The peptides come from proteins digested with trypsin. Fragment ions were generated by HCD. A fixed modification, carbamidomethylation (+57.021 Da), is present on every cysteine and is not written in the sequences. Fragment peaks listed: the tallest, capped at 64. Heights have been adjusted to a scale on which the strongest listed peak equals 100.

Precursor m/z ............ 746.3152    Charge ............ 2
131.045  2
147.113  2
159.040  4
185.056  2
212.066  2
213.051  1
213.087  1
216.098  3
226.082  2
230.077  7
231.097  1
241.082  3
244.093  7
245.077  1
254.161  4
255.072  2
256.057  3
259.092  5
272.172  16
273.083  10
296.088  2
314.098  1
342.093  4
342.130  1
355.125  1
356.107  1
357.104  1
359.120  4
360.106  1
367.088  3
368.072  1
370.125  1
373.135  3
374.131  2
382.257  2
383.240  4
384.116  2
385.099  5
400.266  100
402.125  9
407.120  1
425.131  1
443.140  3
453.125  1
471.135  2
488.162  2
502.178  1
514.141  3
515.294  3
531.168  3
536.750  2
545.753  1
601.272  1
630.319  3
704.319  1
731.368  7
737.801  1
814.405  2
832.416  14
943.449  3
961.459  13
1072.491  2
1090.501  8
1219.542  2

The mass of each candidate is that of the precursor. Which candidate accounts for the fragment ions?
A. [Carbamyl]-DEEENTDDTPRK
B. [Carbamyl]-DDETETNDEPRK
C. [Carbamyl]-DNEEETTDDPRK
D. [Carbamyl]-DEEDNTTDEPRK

Choose C, [Carbamyl]-DNEEETTDDPRK.

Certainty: 99%
Identified fragments: 131.045: a1; 147.113: y1; 159.040: b1; 213.087: internal DP; 216.098: internal NE-28; 226.082: internal NE-18; 231.097: internal ET; 241.082: internal EE-18; 244.093: internal NE; 254.161: internal PR; 255.072: b2-18; 256.057: b2-17; 259.092: internal EE; 273.083: b2; 355.125: internal NEE-18; 373.135: internal NEE; 374.131: a3; 382.257: y3-18; 383.240: y3-17; 384.116: b3-18; 385.099: b3-17; 400.266: y3; 402.125: b3; 502.178: internal NEEE; 514.141: b4-17; 515.294: y4; 531.168: b4; 536.750: y9-18^2+; 545.753: y9^2+; 601.272: y10-18^2+; 630.319: y5; 731.368: y6; 737.801: prec-17^2+; 814.405: y7-18; 832.416: y7; 943.449: y8-18; 961.459: y8; 1072.491: y9-18; 1090.501: y9; 1219.542: y10